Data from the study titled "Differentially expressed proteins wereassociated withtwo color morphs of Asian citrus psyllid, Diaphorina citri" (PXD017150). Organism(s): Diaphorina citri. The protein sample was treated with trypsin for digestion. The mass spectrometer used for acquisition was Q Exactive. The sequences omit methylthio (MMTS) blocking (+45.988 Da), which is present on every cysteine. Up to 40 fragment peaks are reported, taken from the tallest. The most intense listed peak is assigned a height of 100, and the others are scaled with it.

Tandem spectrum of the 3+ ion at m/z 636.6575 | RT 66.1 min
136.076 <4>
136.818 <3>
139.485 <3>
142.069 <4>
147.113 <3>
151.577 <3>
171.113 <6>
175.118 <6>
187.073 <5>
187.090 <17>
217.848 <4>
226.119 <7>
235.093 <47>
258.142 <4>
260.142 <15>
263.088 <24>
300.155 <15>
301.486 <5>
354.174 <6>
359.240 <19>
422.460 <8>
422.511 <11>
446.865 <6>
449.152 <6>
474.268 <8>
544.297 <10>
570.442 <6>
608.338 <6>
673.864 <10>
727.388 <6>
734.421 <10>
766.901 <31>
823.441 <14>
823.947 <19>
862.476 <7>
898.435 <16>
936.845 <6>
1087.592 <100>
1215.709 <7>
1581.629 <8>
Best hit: ICIGEMKPQQFIDAIR, high, 99%
Modifications: only the fixed ones; Intensity explained: 75%; Source protein: Glycerol-3-phosphate dehydrogenase [NAD(+)] (LOC103514396, A0A1S4EHZ4); Neutral mass: 1906.951 Da
Peak assignments: 175.118 is y1+; 359.240 is y3+; 474.268 is y4+; 734.421 is y6+; 862.476 is y7+; 1087.592 is y9+; 544.297 is y9++; 608.338 is y10++; 673.864 is y11++; 766.901 is y13++; 823.441 is y14++; 263.088 is b2+; 235.093 is a2+; 171.113 is internal IG; 187.073 is internal GE; 226.119 is internal PQ; 260.142 is internal MK; 300.155 is internal IGE; 354.174 is internal PQQ; 449.152 is internal CIGE; 823.947 is y14++ isotope